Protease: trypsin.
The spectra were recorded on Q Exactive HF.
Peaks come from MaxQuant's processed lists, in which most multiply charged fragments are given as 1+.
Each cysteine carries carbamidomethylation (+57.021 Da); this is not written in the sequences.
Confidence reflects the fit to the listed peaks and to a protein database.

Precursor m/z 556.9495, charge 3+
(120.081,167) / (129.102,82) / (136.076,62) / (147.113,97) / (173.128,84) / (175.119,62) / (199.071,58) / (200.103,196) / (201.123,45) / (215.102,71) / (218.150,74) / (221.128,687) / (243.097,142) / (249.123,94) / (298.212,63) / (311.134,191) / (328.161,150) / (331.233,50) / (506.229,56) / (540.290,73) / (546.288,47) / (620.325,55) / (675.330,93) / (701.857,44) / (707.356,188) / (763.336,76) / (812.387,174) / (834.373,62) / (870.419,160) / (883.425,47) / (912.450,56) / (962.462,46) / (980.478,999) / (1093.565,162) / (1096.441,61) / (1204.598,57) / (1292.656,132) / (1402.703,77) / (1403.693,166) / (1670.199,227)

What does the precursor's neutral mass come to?
Take the m/z, subtract 1.00728, multiply what remains by 3, and you get 1667.827 Da.

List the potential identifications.
TFQAQIPAHEAQEAK, 0.99

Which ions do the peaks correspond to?
y1+ 147.113
y2+ 218.150
y5+ 546.288
y6+ 675.330
y7+ 812.387
y8+ 883.425
y9+ 980.478
y10+ 1093.565
y12+ 1292.656
b2+ 249.123
y1-H2O+ 129.102
y2-NH3+ 201.123
y9-H2O+ 962.462
y11-NH3+ 1204.598
y13-H2O+ 1402.703
y13-NH3+ 1403.693
y13-H2O++ 701.857
a2+ 221.128
internal QA 200.103
internal QAQ 328.161
immonium F 120.081

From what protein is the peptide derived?
Uncharacterized protein (NVIE_024760, A0A060HTE5), residues 413 to 427.